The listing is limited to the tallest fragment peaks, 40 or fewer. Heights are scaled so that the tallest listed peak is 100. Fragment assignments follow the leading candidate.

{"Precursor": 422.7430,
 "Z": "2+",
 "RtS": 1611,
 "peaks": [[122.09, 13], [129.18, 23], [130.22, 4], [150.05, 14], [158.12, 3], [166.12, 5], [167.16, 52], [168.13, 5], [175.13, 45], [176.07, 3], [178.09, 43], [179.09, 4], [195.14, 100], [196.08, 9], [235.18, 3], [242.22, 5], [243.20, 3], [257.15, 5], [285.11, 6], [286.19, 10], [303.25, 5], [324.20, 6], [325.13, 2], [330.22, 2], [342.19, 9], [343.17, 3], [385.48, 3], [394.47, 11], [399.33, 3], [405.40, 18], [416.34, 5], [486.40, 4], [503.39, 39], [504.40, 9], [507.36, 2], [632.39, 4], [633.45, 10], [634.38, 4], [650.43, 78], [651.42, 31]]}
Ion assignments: 175.13 is y1; 303.25 is y2; 416.34 is y3; 503.39 is y4; 650.43 is y5; 394.47 is y6^2+; 195.14 is b2; 342.19 is b3; 158.12 is y1-NH3; 286.19 is y2-NH3; 399.33 is y3-NH3; 486.40 is y4-NH3; 632.39 is y5-H2O; 633.45 is y5-NH3; 324.20 is b3-H2O; 167.16 is a2; 504.40 is y4 iso1; 634.38 is y5-NH3 iso1; 651.42 is y5 iso1
Likeliest peptide: GHFSIKR
Match probability: 0.50
Alternatives: GHFSLKR [0.50]
The I/L forms fit the peaks equally well.
Precursor neutral mass: 843.471 Da

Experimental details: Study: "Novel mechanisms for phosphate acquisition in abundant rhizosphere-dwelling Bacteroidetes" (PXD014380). The material is from Flavobacterium sp. 316. Cultures in Minimal A medium (glucose) with 1.4 mM or 50 µM KH2PO4, harvested mid-exponential (~18 h); tryptic peptides, nanoLC reversed phase C18 (PepMap), Orbitrap Fusion, HCD with ion trap MS2, label-free quantification (MaxQuant). Sample conditions: strain: DSM2064 (UW101); treatment: phosphate replete; dose: 1.4 mM KH2PO4; medium: Minimal A medium with glucose. The digest was prepared with trypsin. Acquired on Orbitrap Fusion ETD. The fragment scans are low resolution (about ±0.5 m/z).